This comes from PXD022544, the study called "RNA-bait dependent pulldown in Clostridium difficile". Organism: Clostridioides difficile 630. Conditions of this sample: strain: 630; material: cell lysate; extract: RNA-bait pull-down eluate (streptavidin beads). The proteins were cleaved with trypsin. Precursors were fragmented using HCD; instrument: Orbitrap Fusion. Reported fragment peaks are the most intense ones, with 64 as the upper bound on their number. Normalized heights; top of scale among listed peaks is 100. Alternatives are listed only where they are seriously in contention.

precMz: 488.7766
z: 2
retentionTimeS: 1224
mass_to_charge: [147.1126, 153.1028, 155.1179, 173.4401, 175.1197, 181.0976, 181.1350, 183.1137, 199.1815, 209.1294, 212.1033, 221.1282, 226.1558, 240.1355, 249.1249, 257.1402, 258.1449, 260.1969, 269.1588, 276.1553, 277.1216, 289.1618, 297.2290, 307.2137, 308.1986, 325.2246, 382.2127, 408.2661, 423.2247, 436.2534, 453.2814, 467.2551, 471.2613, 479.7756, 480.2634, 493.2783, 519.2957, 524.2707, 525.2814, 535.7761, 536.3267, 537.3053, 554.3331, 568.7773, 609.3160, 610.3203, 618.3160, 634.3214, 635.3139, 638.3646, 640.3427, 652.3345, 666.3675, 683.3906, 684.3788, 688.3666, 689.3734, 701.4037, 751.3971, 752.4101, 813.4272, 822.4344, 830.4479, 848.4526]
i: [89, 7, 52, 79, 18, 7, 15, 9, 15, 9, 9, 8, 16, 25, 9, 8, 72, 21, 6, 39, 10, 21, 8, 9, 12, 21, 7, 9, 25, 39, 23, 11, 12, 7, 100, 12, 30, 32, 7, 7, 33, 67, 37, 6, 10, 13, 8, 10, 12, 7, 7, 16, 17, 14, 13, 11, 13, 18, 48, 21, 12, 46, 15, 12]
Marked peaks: 147.1126 y1 +K, 276.1553 y2 +E, 423.2247 y3 +F, 524.2707 y4 +T, 652.3345 y5 +Q, 751.3971 y6 +V, 822.4344 y7 +A, 155.1179 b1 +[+26.0157]-K, 226.1558 b2 +A, 325.2246 b3 +V, 453.2814 b4 +Q, 554.3331 b5 +T, 701.4037 b6 +F, 830.4479 b7 +E, 258.1449 y2-H2O, 634.3214 y5-H2O, 635.3139 y5-NH3, 209.1294 b2-NH3, 307.2137 b3-H2O, 308.1986 b3-NH3, 436.2534 b4-NH3, 536.3267 b5-H2O, 537.3053 b5-NH3, 269.1588 b5-NH3++, 683.3906 b6-H2O, 684.3788 b6-NH3, 813.4272 b7-NH3, 297.2290 a3, 479.7756 precursor-H2O++, 480.2634 precursor-NH3++, 221.1282 int TF-CO, 249.1249 int TF
Call: [+26.0157]-KAVQTFEK, probability 90%
Modified residues: an acetaldehyde adduct on the N-terminus; Theoretical neutral mass: 975.5389 Da; Mass error: -0.3 ppm; Matched intensity: 66%; Organism: Clostridioides difficile; Residues whose order the peaks leave open: none